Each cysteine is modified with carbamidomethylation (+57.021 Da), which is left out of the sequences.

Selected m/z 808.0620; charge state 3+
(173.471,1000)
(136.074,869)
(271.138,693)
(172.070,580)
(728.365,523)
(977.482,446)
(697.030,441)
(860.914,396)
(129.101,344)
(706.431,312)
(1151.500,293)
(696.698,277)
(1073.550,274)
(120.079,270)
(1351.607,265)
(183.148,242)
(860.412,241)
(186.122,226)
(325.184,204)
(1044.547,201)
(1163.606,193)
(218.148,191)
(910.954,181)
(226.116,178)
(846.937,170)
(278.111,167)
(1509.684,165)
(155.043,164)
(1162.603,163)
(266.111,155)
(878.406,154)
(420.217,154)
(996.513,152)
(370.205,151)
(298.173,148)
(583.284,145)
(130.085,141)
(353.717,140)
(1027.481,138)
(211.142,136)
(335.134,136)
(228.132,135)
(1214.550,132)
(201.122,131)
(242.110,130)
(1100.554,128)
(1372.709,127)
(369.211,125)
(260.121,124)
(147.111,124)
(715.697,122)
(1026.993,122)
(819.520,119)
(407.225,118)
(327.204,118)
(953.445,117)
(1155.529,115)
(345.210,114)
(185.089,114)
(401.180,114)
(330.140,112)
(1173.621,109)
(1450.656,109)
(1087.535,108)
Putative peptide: GNVVFGEPISASLGTDGTHYWSK (confidence 99%)
Chemical formula: C109H160N28O35
Theoretical neutral mass: 2421.1601 Da
Intensity explained: 39%
Bonds covered: 12 of 22
Explained peaks: 147.111 (y1+), 420.217 (y3+), 583.284 (y4+), 878.406 (y7+), 1151.500 (y10+), 1351.607 (y12+), 1509.684 (y14+), 860.412 (y16++), 953.445 (y18++), 172.070 (b2+), 271.138 (b3+), 370.205 (b4+), 129.101 (y1-H2O+), 130.085 (y1-NH3+), 155.043 (b2-NH3+), 298.173 (PIS internal), 369.211 (PISA internal), 120.079 (imm. F), 136.074 (imm. Y), 860.914 (y16++ M+1)

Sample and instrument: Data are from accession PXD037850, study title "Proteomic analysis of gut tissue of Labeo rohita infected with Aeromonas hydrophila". Sample source (organism): Labeo rohita. The sample: material: intestine tissue; treatment: vehicle (PBS injection); time: 48 hours post infection. The protease here was trypsin. For these measurements the instrument was Orbitrap Fusion and fragmentation was done by HCD.